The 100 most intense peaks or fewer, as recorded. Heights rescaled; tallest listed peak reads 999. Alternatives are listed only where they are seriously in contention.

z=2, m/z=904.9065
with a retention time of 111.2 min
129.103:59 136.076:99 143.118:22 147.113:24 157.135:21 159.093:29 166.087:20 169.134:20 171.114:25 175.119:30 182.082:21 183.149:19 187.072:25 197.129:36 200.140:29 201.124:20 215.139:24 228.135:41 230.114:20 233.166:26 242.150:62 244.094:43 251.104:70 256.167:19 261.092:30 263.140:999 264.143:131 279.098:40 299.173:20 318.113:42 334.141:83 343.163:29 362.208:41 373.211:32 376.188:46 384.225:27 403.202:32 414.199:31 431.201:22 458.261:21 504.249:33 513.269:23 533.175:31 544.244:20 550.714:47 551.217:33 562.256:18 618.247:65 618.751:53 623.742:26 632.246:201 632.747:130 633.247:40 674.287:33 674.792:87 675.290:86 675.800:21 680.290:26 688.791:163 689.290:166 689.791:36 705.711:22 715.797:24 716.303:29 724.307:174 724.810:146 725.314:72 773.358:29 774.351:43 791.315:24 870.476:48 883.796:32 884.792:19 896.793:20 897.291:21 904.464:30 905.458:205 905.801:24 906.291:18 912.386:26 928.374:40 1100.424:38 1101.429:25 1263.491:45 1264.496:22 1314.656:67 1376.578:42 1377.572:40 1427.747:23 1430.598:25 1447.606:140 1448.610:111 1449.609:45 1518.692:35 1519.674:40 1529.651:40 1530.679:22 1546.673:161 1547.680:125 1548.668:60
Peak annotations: 136.076 imm(Y), 143.118 int. AV-CO, 166.087 y(1), 169.134 int. VP-CO, 171.114 int. AV, 197.129 int. VP, 251.104 a(2), 263.140 y(2), 264.143 y(2) isotope, 279.098 b(2), 362.208 y(3), 550.714 b(9)^2+, 551.217 b(9)^2+ isotope, 632.246 b(10)^2+, 632.747 b(10)^2+ isotope, 633.247 b(10)^2+ 2nd isotope, 688.791 b(11)^2+, 689.290 b(11)^2+ isotope, 689.791 b(11)^2+ 2nd isotope, 715.797 b(12)-NH3^2+, 716.303 b(12)-NH3^2+ isotope, 724.307 b(12)^2+, 724.810 b(12)^2+ isotope, 725.314 b(12)^2+ 2nd isotope, 791.315 b(6), 928.374 b(7), 1100.424 b(9), 1101.429 b(9) isotope, 1263.491 b(10), 1264.496 b(10) isotope, 1376.578 b(11), 1377.572 b(11) isotope, 1447.606 b(12), 1448.610 b(12) isotope, 1449.609 b(12) 2nd isotope, 1529.651 b(13)-NH3, 1546.673 b(13), 1547.680 b(13) isotope
Candidate sequences: {"DYFNNHHGDYLAVPF": "99%"}
Modified residues: none; Formula: C85H109N21O24; Monoisotopic mass: 1807.7954 Da; Precursor mass error: +1.7 ppm; Share of listed intensity explained: 62%; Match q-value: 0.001; Protein: Thioredoxin domain-containing protein (NEMVEDRAFT_v1g246117, A7SM08); Position in protein: 88-102; Species: Nematostella vectensis; Termini: one end was not made by the enzyme

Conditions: Material from Nematostella vectensis was analysed. Three female polyps per tube frozen in liquid nitrogen, lysed in 8 M urea/400 mM ammonium bicarbonate, centrifuged, BCA assay; 10 µg protein analysed by LC-MS/MS on Q Exactive Plus, label-free quantification, technical triplicates. The sample: material: whole polyps (3 females pooled); strain: North Carolina population; treatment: control (20 °C, normal conditions). Digestion of the proteins employed trypsin. Precursors were fragmented using HCD.